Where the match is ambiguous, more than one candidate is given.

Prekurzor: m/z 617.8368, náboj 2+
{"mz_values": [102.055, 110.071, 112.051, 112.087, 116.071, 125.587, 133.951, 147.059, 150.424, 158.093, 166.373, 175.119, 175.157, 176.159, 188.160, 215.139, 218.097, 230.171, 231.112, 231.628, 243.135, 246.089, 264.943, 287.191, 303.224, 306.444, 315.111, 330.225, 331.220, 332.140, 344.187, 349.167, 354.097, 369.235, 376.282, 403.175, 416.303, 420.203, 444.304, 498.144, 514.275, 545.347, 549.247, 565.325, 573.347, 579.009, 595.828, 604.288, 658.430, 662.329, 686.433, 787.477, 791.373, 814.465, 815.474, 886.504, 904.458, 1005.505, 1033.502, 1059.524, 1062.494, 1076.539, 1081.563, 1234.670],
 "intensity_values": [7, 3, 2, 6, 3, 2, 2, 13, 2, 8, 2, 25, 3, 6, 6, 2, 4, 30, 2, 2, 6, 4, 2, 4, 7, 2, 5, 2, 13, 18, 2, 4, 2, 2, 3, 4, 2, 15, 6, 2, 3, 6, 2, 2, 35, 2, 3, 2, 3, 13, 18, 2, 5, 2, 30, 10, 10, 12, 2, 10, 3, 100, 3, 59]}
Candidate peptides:
  [TMT6plex]-TLEIEAC[Propionamide]R: very high
PTMs: a TMT 6/10/11-plex tag on the N-terminus and propionamide on C7 | Molecular formula: C49[13C]4H92N13[15N]O17S | Mass error: +0.0 ppm | Backbone bonds with an ion: 7 of 7 | From protein: Neurofilament light polypeptide (Nefl, P08551) | Location: 317-324 | Stretches of unproven order: none
Assignments: 175.119 [y(1)] | 349.167 [y(2)] | 420.203 [y(3)] | 549.247 [y(4)] | 662.329 [y(5)] | 791.373 [y(6)] | 904.458 [y(7)] | 331.220 [b(1)] | 444.304 [b(2)] | 573.347 [b(3)] | 686.433 [b(4)] | 815.474 [b(5)] | 886.504 [b(6)] | 158.093 [y(1)-NH3] | 332.140 [y(2)-NH3] | 403.175 [y(3)-NH3] | 303.224 [a(1)] | 545.347 [a(3)] | 787.477 [a(5)] | 1234.670 [precursor] | 215.139 [int(LE-CO)] | 218.097 [int(AC[Propionamide]-CO)] | 243.135 [int(LE)] | 246.089 [int(AC[Propionamide])] | 102.055 [immonium E] | 112.087 [immonium R-NH3] | 230.171 [intact tag]

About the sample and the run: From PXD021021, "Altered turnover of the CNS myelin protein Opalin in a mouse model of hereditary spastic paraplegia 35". Material from Mus musculus was analysed. Recorded for this sample: material: brain myelin; mixed conditions: wild type and FA2H knockout at 6, 13 and 17 months. Peptides were produced with trypsin as the protease. Run on LTQ Orbitrap Velos. Note that fragments of known charge are reported as if singly charged.